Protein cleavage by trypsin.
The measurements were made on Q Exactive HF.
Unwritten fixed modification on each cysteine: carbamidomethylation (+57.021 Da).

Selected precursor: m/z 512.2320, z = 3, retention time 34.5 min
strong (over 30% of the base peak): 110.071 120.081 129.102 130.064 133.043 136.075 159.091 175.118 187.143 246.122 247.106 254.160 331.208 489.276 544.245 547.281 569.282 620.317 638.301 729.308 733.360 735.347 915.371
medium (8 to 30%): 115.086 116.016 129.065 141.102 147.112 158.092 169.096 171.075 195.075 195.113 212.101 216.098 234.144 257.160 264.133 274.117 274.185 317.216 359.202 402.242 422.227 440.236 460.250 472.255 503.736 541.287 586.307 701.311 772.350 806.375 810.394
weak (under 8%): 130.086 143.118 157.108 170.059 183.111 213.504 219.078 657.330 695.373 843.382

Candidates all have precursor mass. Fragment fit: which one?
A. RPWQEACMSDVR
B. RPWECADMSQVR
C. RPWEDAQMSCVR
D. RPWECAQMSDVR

Final answer: B, RPWECADMSQVR.

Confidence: good, 90%
Labelled peaks:
489.276: y4
175.118: y1
159.091: immonium W
620.317: y5
254.160: b2
569.282: b4
735.347: y6
915.371: b7
729.308: b5
133.043: immonium C(cam)
541.287: a4
274.185: y2
440.236: b3
402.242: y3
472.255: y4-NH3
158.092: y1-NH3
422.227: b3-H2O
701.311: a5
806.375: y7
257.160: y2-NH3
157.108: y1-H2O